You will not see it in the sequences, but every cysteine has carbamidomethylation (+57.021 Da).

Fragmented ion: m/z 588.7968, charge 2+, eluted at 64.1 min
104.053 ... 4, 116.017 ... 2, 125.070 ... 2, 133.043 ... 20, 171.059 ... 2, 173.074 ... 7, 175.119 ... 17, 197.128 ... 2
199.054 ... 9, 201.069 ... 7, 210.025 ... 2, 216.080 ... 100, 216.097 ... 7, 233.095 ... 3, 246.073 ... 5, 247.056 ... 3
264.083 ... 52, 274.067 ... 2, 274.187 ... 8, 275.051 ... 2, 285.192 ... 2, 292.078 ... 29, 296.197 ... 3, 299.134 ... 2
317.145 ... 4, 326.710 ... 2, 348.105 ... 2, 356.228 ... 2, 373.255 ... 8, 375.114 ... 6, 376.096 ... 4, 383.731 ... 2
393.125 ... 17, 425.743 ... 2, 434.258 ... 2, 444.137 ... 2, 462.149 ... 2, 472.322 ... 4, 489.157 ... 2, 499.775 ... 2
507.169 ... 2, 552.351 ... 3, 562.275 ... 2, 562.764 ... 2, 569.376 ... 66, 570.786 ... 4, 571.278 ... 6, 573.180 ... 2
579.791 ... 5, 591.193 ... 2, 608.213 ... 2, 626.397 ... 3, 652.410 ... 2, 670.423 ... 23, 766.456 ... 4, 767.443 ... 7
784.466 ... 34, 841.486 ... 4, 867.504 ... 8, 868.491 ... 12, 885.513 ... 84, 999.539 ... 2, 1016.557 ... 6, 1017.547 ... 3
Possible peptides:
  CMTNTPVVVR: 0.99
Mods: only the fixed ones
Molecular formula: C48H85N15O15S2
Monoisotopic mass: 1175.5791 Da
Precursor mass error: -0.0 ppm
Explained intensity: 72%
Bond coverage: 9 of 9
Identified fragments:
ion	m/z
y1 +R	175.119
y2 +V	274.187
y3 +V	373.255
y4 +V	472.322
y5 +P	569.376
y5++	285.192
y6 +T	670.423
y7 +N	784.466
y8 +T	885.513
y9 +M	1016.557
b2 +CM	292.078
b3 +T	393.125
b4 +N	507.169
b5 +T	608.213
y3-NH3	356.228
y5-NH3	552.351
y6-H2O	652.410
y6-H2O++	326.710
y7-H2O	766.456
y7-NH3	767.443
y7-H2O++	383.731
y8-H2O	867.504
y8-NH3	868.491
y8-H2O++	434.258
y9-H2O++	499.775
b2-H2O	274.067
b3-H2O	375.114
b4-H2O	489.157
b5-NH3	591.193
a1	133.043
a2	264.083
precursor-H2O++	579.791
internal-PV	197.128
internal-TN	216.097
internal-MT	233.095
internal-PVV	296.197
internal-TNT-H2O	299.134
internal-TNT	317.145
immonium M	104.053

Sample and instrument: Species in the dataset: Homo sapiens and Mus musculus. The sample was digested using trypsin. Data acquired on Q Exactive.